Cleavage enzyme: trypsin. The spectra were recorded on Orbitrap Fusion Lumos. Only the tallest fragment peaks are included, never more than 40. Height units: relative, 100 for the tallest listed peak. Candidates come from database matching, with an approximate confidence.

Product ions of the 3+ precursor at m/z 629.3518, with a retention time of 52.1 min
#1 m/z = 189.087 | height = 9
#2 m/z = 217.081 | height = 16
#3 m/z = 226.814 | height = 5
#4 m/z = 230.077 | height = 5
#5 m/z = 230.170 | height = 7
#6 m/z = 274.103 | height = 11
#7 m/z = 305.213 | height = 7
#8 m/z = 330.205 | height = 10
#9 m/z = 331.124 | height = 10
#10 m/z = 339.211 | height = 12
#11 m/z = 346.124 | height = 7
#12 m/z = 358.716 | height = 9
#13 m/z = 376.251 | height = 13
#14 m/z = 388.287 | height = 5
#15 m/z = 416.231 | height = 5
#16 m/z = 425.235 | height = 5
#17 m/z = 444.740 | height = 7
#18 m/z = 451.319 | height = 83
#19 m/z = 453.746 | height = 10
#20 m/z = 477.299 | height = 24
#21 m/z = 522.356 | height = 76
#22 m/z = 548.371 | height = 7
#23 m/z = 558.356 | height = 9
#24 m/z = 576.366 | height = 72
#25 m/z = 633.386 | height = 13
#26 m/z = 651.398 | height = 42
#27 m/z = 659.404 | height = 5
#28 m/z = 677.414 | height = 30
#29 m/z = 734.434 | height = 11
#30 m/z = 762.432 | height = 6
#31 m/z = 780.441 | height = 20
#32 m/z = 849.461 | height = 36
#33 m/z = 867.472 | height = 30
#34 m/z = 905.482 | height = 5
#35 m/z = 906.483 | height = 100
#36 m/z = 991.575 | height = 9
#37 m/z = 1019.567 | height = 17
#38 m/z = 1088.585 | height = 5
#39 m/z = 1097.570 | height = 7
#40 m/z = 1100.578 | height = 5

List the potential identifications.
[TMTpro]-ATVTGDGLSQ[Deamidated]EAK[TMTpro], 0.99

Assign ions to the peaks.
451.319 → y1
522.356 → y2
651.398 → y3
780.441 → y4
867.472 → y5
376.251 → b1
477.299 → b2
576.366 → b3
677.414 → b4
734.434 → b5
849.461 → b6
906.483 → b7
1019.567 → b8
633.386 → y3-18
762.432 → y4-18
425.235 → y5-18^2
558.356 → b3-18
659.404 → b4-18
1088.585 → b9-18
548.371 → a3
991.575 → a8
189.087 → internal SQ[Deamidated]-28
217.081 → internal SQ[Deamidated]
230.077 → internal GDG
274.103 → internal TGD
331.124 → internal TGDG
346.124 → internal SQ[Deamidated]E
305.213 → cleaved tag